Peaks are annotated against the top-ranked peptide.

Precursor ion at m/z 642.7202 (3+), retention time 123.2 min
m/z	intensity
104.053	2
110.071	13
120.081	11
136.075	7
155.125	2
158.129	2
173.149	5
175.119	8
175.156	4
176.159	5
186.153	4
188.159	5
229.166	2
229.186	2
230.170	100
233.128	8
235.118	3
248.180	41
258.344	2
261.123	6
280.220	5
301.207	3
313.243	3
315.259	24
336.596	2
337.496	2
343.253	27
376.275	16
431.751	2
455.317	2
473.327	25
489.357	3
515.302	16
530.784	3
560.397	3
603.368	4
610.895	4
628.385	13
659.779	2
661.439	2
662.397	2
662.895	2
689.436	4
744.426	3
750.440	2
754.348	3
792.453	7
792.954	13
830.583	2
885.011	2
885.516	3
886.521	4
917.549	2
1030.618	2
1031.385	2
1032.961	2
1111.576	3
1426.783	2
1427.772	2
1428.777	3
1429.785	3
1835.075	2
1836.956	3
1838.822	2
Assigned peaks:
376.275	y1 +K(tmt)
473.327	y2 +P
830.583	y3 +K(tmt)
662.397	y7++
792.453	y9++ +PY
343.253	b1 +(tmt)-L
603.368	b3 +PY
750.440	b4 +F
455.317	y2-H2O
315.259	a1
104.053	M immonium
120.081	F immonium
136.075	Y immonium
230.170	cleaved tag
662.895	y7++ iso1
Putative peptide: (tmt)-LPYFNTMK(tmt)PK(tmt) [firm, 99%]
Molecular formula: C83[13C]12H151N16[15N]3O20S
Calculated monoisotopic mass: 1925.1417 Da
Backbone bonds with an ion: 6 of 9
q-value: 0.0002
Neutral mass: 1925.139 Da
Residues whose order the peaks leave open: P2-Y3, N5-M7

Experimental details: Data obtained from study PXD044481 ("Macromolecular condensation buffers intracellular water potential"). Organism of origin: Mus musculus. Recorded for this sample: material: primary lung fibroblasts; tmt channels: control, hypoosmotic, hyperosmotic, low temperature, high temperature (duplicates) mixed in one run. The peptides result from digestion with trypsin. The instrument in this experiment was Q Exactive; ions were fragmented by HCD.